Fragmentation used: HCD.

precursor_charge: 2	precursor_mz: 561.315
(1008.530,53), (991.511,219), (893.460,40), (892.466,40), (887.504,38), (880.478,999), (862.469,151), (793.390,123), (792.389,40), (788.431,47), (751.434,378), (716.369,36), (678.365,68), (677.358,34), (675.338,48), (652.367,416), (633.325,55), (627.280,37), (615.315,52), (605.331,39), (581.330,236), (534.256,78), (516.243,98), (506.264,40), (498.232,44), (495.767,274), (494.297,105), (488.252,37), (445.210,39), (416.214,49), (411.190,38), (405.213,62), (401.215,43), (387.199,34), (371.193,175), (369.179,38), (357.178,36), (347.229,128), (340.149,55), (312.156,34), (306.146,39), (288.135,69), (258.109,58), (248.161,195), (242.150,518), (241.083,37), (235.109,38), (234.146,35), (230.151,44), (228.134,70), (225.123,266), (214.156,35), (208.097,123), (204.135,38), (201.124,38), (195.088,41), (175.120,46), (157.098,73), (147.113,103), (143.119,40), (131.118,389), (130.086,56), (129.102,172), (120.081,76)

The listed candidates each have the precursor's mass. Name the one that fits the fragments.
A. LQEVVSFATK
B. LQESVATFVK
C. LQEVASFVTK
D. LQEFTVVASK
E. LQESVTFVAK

Candidate C. The matched b and y ions number 8 for A, 7 for B, 11 for C, 7 for D and 6 for E.

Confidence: 0.99
Fragment assignments: 120.081 [imm F] | 129.102 [y(1)-H2O] | 130.086 [y(1)-NH3] | 147.113 [y(1)] | 201.124 [VT internal] | 214.156 [a(2)] | 225.123 [b(2)-NH3] | 230.151 [y(2)-H2O] | 235.109 [SF internal] | 242.150 [b(2)] | 248.161 [y(2)] | 258.109 [QE internal] | 288.135 [ASF-H2O internal] | 306.146 [ASF internal] | 347.229 [y(3)] | 357.178 [QEV internal] | 371.193 [b(3)] | 405.213 [VASF internal] | 494.297 [y(4)] | 495.767 [y(9)-H2O^2+] | 581.330 [y(5)] | 652.367 [y(6)] | 751.434 [y(7)] | 862.469 [y(8)-H2O] | 880.478 [y(8)] | 991.511 [y(9)-NH3] | 1008.530 [y(9)]